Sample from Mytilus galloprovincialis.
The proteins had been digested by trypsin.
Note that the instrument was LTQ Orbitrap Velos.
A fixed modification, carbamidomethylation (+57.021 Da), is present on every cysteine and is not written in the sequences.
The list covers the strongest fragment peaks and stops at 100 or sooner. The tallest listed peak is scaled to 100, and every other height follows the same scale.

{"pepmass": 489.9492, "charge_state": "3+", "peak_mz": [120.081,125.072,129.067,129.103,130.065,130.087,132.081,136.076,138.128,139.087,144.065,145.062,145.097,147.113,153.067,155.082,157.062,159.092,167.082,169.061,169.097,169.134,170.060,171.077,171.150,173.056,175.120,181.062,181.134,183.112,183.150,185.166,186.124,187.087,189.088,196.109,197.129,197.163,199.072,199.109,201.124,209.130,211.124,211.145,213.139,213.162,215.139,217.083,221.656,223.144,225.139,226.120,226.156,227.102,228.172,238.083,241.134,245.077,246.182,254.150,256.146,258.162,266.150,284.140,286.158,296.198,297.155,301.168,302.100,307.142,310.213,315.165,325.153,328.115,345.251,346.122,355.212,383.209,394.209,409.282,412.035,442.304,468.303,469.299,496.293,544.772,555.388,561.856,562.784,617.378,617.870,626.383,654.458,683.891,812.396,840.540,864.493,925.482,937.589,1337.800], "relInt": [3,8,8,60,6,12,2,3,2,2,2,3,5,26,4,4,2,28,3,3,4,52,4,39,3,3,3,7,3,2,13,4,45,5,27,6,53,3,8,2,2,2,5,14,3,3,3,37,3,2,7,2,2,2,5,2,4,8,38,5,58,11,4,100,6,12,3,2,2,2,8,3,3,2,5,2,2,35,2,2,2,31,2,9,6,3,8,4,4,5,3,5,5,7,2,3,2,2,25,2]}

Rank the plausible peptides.
TDEGKPWVLPVVK
Probability: 99%

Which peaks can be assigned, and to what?
147.113  y1
246.182  y2
345.251  y3
442.304  y4
221.656  y4++
555.388  y5
654.458  y6
840.540  y7
937.589  y8
469.299  y8++
561.856  y10++
626.383  y11++
683.891  y12++
217.083  b2
346.122  b3
129.103  y1-H2O
130.087  y1-NH3
228.172  y2-H2O
213.139  y4-NH3++
617.378  y11-H2O++
617.870  y11-NH3++
199.072  b2-H2O
328.115  b3-H2O
189.088  a2
296.198  internal PVV
297.155  internal EGK-H2O
302.100  internal DEG
310.213  internal VLP
315.165  internal EGK
383.209  internal PWV
409.282  internal VLPV
496.293  internal PWVL
159.092  Imm-W

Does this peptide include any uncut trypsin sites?
Zero missed sites.

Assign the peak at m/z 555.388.
m/z 555.388, ion y5, the last 5 residues (LPVVK), charge 1+.

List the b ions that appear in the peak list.
b2 and b3.

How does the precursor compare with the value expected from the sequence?
Since the calculated m/z is 489.9450, the error works out to +8.5 ppm.